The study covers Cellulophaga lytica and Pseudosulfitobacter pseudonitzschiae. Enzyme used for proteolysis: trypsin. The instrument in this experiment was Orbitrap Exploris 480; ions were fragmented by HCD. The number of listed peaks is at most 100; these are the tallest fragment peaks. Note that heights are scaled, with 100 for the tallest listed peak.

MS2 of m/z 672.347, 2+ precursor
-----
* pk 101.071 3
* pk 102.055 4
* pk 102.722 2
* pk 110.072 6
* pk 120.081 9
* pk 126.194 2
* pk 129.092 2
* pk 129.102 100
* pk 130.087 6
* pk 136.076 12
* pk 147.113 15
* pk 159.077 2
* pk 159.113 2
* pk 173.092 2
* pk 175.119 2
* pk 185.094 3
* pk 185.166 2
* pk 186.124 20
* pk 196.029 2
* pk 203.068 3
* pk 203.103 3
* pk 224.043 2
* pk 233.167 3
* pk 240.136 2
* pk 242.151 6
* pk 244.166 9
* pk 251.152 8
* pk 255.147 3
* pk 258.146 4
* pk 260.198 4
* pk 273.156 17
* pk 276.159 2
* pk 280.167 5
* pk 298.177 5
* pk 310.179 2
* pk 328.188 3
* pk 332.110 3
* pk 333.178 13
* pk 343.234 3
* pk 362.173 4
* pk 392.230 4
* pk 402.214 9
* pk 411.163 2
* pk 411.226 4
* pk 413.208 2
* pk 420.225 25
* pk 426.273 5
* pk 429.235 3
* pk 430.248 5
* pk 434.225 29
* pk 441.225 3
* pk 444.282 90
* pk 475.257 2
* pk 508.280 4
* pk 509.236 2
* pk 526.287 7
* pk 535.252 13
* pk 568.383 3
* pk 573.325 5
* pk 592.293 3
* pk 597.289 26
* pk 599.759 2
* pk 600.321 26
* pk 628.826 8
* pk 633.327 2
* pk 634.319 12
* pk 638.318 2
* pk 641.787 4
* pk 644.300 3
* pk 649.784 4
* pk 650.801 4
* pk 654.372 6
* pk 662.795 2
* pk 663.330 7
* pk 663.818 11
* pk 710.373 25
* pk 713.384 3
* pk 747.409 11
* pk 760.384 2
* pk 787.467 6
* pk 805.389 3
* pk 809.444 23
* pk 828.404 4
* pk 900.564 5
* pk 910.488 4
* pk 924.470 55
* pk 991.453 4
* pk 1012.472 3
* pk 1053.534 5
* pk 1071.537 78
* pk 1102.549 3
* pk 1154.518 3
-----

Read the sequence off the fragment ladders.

The precursor at m/z 672.347, charge 2+, has a neutral mass of 1342.679 Da.

y ladder, starting at 19.018 for water plus a proton, read from the C-terminus:
y1 147.113: +128.095 = K
y2 276.159: +129.046 = E
y3 333.178: +57.019 = G
y4 434.225: +101.047 = T
y5 597.289: +163.064 = Y
y6 710.373: +113.084 = L/I
y7 809.444: +99.071 = V
y8 924.470: +115.026 = D
y9 1071.537: +147.067 = F
Mass difference, last y ion to MH+: 272.15 = a stretch that the mass alone does not identify

b ladder from the N-terminus, baseline proton = 1.007:
b? 273.156: +272.149 = a stretch that the mass alone does not identify
b? 420.225: +147.069 = F
b? 535.252: +115.027 = D
b? 634.319: +99.067 = V
b? 747.409: +113.090 = L/I

Result: [gap 272.149]FDVLYTGEK, incomplete where a mass is shown. Read L as L or I.

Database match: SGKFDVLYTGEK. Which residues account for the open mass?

Gap 272.149 -> SGK (272.148)
The peptide's calculated mass is 1342.677 Da.

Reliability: 99%
Annotated peaks: 102.055 -> E immonium | 120.081 -> F immonium | 129.102 -> y_1-H2O+ | 130.087 -> y_1-NH3+ | 136.076 -> Y immonium | 147.113 -> y_1+ | 159.077 -> TG internal | 186.124 -> GK internal | 255.147 -> b_3-H2O+ | 258.146 -> y_2-H2O+ | 273.156 -> b_3+ | 276.159 -> y_2+ | 328.188 -> DVL internal | 333.178 -> y_3+ | 362.173 -> FDV internal | 392.230 -> a_4+ | 402.214 -> b_4-H2O+ | 420.225 -> b_4+ | 434.225 -> y_4+ | 475.257 -> FDVL internal | 535.252 -> b_5+ | 597.289 -> y_5+ | 600.321 -> y_10++ | 628.826 -> y_11++ | 634.319 -> b_6+ | 710.373 -> y_6+ | 747.409 -> b_7+ | 809.444 -> y_7+ | 924.470 -> y_8+ | 1053.534 -> y_9-H2O+ | 1071.537 -> y_9+